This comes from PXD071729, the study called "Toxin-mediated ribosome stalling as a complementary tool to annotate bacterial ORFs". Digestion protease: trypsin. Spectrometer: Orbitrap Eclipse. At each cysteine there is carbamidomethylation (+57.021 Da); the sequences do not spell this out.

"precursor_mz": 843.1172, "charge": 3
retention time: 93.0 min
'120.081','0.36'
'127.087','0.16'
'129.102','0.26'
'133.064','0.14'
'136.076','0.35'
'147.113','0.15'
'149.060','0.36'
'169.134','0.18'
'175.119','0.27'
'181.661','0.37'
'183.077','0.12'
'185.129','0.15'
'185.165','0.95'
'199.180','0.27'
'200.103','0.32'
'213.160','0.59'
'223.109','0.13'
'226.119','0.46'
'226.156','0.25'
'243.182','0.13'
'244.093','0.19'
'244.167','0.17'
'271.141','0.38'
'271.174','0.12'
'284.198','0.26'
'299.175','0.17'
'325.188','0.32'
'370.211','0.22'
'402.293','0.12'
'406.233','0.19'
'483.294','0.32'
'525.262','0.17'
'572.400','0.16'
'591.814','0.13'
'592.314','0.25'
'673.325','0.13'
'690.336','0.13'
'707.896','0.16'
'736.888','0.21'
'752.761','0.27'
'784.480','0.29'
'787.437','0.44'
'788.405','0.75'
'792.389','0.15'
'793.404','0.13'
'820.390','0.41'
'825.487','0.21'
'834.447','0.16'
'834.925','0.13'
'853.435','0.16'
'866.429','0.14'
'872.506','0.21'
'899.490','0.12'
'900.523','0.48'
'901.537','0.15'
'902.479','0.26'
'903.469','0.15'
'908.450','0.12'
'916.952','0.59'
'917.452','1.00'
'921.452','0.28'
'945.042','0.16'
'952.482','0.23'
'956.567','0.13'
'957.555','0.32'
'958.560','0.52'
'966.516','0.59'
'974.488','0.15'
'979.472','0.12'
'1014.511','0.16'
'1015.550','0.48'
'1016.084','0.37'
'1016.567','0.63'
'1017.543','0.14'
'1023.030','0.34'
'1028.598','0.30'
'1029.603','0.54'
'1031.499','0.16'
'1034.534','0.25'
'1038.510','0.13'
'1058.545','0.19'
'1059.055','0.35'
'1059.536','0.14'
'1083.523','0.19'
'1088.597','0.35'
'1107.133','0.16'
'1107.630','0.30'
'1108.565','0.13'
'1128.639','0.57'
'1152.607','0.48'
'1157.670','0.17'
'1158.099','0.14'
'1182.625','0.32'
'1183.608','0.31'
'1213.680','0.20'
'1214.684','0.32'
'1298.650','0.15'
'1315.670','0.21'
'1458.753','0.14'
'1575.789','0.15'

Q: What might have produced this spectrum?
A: IVAQALVGAEPYYHLDGPVQSTAK
Confidence: 90%

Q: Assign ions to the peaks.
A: 147.11 = y1, 406.23 = y4, 787.44 = y8, 1015.55 = y10, 1152.61 = y11, 1315.67 = y12, 1575.79 = y14, 788.41 = y14 2+, 916.95 = y17 2+, 1023.03 = y19 2+, 1058.55 = y20 2+, 1158.10 = y22 2+, 213.16 = b2, 284.20 = b3, 483.29 = b5, 129.10 = y1-H2O, 1298.65 = y12-NH3, 908.45 = y17-NH3 2+, 1014.51 = y19-NH3 2+, 185.17 = a2, 271.14 = AQA internal, 299.18 = VAQ internal, 325.19 = PVQ internal, 370.21 = VAQA internal, 136.08 = Imm-Y, 917.45 = y17 2+ 13C, 1059.06 = y20 2+ 13C

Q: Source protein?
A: Steroid 3-ketoacyl-CoA thiolase (fadA5, I6XHI4), residues 274 to 297.

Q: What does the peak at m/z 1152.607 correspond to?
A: Identity of m/z 1152.607: y11 - the last 11 residues (HLDGPVQSTAK), charge 1+.

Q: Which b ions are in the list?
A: b2, b3 and b5.

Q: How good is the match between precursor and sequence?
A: The m/z calculates to 843.1112, so the error is +7.1 ppm.